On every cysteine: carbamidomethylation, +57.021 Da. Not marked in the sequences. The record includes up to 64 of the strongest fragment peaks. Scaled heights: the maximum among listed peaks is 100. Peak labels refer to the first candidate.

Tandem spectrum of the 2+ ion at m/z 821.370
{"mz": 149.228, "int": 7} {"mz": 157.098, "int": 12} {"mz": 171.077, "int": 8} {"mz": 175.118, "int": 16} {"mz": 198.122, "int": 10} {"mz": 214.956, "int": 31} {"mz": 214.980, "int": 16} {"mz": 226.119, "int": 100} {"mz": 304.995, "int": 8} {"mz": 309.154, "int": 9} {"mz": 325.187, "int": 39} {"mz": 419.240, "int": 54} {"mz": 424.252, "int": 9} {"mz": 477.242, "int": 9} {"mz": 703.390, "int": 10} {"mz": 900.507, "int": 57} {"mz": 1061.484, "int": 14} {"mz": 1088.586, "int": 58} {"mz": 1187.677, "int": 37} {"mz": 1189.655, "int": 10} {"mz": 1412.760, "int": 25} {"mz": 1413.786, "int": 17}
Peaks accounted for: {"157.098": "b2", "175.118": "y1", "419.240": "y3", "703.390": "y6", "1061.484": "y9"}
Best candidate: GVCTYNDEQGVPFR
Confidence in the match: good, 90%
Chemical formula: C70H104N20O24S | Theoretical neutral mass: 1640.7253 Da | Explained intensity: 19% | Bonds covered: 5 of 13 | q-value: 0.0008 | Taxon: Mycobacterium tuberculosis | Observed mass: 1640.725 Da

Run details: Sample species: Mycobacterium tuberculosis. Experimental condition: material: cells; medium: Middlebrook 7H9 with OADC; extract: whole-cell lysate, in-gel trypsin digest. The proteins underwent trypsin digestion. Recorded on Q Exactive.